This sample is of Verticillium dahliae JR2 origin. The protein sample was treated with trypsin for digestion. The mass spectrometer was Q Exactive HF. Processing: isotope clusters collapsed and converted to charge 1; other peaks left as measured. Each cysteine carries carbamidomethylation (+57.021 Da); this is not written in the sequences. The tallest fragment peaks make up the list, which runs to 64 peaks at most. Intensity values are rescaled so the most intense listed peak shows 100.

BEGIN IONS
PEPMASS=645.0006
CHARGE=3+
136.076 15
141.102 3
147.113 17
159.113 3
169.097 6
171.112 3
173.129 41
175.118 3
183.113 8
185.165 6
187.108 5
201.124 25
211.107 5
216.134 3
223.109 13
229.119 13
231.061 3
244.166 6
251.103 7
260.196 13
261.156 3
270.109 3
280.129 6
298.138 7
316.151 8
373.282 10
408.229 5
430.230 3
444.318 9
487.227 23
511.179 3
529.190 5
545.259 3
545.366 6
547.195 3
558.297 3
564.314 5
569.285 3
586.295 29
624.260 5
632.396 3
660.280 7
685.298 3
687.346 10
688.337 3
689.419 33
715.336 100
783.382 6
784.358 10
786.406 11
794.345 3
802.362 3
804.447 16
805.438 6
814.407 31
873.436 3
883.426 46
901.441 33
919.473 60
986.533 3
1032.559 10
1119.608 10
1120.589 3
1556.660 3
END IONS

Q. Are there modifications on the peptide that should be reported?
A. No, none.

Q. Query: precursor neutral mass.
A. 1931.980 Da [(m/z − 1.00728) × 3].

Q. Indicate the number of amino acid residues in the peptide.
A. Its length is 18 residues.

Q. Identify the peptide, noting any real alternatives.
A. SRNEVEVSLDDGSTALIK (99%)

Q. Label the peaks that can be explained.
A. 147.11: y(1), 260.20: y(2), 373.28: y(3), 444.32: y(4), 545.37: y(5), 632.40: y(6), 689.42: y(7), 804.45: y(8), 919.47: y(9), 1032.56: y(10), 487.23: b(4), 586.30: b(5), 715.34: b(6), 814.41: b(7), 901.44: b(8), 883.43: b(8)-H2O, 558.30: a(5), 687.35: a(6), 786.41: a(7), 159.11: VS-CO internal, 169.10: VS-H2O internal, 173.13: SL-CO internal, 183.11: SL-H2O internal, 187.11: VS internal, 201.12: SL internal, 211.11: EV-H2O internal, 229.12: EV internal, 231.06: DD internal, 298.14: EVS-H2O internal, 316.15: EVS internal

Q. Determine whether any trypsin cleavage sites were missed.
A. No cut occurred after R2, so the count is 1.